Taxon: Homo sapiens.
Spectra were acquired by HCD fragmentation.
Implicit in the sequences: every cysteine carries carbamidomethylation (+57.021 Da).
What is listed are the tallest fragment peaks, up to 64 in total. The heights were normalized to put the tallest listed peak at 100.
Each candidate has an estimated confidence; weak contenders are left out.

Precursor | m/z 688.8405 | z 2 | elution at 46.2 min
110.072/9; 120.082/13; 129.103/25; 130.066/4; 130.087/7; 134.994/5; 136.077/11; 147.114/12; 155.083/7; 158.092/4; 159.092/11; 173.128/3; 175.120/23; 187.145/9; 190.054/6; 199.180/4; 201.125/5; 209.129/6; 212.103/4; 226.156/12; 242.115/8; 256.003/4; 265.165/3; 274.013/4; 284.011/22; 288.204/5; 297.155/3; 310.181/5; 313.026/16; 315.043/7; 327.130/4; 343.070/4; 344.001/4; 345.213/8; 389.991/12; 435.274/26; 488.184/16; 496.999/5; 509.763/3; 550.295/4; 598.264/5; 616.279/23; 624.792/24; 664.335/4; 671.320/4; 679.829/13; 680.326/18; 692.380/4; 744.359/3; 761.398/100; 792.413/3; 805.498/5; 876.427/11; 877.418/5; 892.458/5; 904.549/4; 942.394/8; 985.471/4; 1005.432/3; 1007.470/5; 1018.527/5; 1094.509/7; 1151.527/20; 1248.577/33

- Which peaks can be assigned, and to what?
  175.12 (y1), 288.20 (y2), 435.27 (y3), 761.40 (y6), 876.43 (y7), 1007.47 (y8), 1094.51 (y9), 1151.53 (y10), 1248.58 (y11), 624.79 (y11^2+), 226.16 (b2), 616.28 (b6), 158.09 (y1-NH3), 209.13 (b2-NH3), 265.17 (b3-H2O), 598.26 (b6-H2O), 679.83 (parent-H2O^2+), 680.33 (parent-NH3^2+), 155.08 (int. PG), 212.10 (int. PN), 242.12 (int. PGS), 327.13 (int. DPN), 488.18 (int. PGSMD), 120.08 (imm(F))

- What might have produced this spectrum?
  KPGSMDPNDFLR, very strong

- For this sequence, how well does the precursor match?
  From the calculated m/z, 688.8350, an error of +8.0 ppm follows.